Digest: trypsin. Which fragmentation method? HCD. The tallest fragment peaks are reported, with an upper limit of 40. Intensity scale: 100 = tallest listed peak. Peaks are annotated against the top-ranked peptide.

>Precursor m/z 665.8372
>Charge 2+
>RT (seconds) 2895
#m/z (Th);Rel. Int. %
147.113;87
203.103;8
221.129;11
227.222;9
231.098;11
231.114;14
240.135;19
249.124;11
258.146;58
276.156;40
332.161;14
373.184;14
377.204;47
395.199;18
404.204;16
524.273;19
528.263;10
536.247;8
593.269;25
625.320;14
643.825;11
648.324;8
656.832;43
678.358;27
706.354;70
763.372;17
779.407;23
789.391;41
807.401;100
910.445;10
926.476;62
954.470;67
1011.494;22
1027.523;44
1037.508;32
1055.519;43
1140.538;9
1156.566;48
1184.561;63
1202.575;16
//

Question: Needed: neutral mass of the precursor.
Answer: A neutral mass of 1329.660 Da follows from (m/z − 1.00728) × 2.

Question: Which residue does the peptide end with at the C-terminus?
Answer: The residue is lysine (K).

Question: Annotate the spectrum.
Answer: 147.113 is y1, 203.103 is internal TE-CO, 221.129 is internal TF-CO, 231.098 is internal TE, 231.114 is internal TF-H2O, 249.124 is internal TF, 258.146 is y2-H2O, 276.156 is y2, 373.184 is b3, 377.204 is y3, 395.199 is b7-H2O 2+, 404.204 is b7 2+, 524.273 is y4, 528.263 is b9 2+, 536.247 is b4, 593.269 is b5, 625.320 is y5, 656.832 is precursor-H2O 2+, 678.358 is a6, 706.354 is b6, 779.407 is a7, 789.391 is b7-H2O, 807.401 is b7, 926.476 is a8, 954.470 is b8, 1027.523 is a9, 1037.508 is b9-H2O, 1055.519 is b9, 1156.566 is a10, 1184.561 is b10

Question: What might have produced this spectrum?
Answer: RSEYGLTFTEK
How sure: secure
Alternative assignments: none close